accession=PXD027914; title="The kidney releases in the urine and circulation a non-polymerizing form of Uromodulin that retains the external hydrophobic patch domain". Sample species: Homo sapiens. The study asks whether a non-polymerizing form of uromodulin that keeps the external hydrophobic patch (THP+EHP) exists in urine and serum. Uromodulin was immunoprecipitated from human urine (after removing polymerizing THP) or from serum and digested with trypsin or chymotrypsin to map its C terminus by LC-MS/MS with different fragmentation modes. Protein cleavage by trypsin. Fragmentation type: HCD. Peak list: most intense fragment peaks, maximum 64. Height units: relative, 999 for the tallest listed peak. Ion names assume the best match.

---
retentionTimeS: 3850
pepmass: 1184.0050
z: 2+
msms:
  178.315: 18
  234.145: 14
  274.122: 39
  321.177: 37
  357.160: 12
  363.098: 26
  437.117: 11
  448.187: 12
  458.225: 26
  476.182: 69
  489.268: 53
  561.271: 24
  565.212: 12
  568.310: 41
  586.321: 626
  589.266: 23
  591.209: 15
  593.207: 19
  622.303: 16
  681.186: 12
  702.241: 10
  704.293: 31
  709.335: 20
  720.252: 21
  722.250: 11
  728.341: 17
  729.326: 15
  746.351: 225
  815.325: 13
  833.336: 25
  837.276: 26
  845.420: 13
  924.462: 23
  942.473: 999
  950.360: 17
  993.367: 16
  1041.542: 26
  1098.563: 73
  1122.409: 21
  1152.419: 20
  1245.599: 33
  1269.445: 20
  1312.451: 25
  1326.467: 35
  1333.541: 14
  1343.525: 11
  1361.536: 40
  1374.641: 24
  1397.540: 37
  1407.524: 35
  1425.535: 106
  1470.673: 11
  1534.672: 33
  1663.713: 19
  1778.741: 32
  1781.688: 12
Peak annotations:
234.15,y2
321.18,y3
489.27,y5
586.32,y6
746.35,y7
845.42,y8
942.47,y9
1041.54,y10
1098.56,y11
1245.60,y12
1374.64,y13
1534.67,y14
1663.71,y15
1778.74,y16
274.12,b2
476.18,b4
589.27,b5
704.29,b6
833.34,b7
993.37,b8
1122.41,b9
1269.45,b10
1326.47,b11
1425.54,b12
1781.69,b15
568.31,y6-H2O
728.34,y7-H2O
729.33,y7-NH3
924.46,y9-H2O
1470.67,y14-CH4SO
815.33,b7-H2O
1361.54,b12-CH4SO
1407.52,b12-H2O
448.19,a4
561.27,a5
1397.54,a12
357.16,int. PVC[Carbamidomethyl]
363.10,int. C[Carbamidomethyl]SD
437.12,int. C[Carbamidomethyl]EM[Oxidation]
622.30,int. PVC[Carbamidomethyl]PPA
Top hit: LC[Carbamidomethyl]SDIDEC[Carbamidomethyl]EM[Oxidation]GVPVC[Carbamidomethyl]PPASSK [almost certain]
Calculated monoisotopic mass: 2365.9899 Da | Error: +2.4 ppm | Matched intensity: 91% | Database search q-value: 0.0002 | Source protein: Pro-epidermal growth factor (EGF, P01133) | Position in protein: 867-887 | Protein's organism: Homo sapiens | Observed mass: 2365.995 Da | Order not fixed by the main ion series: L1-C2, S3-D4, P17-A18, S20-K21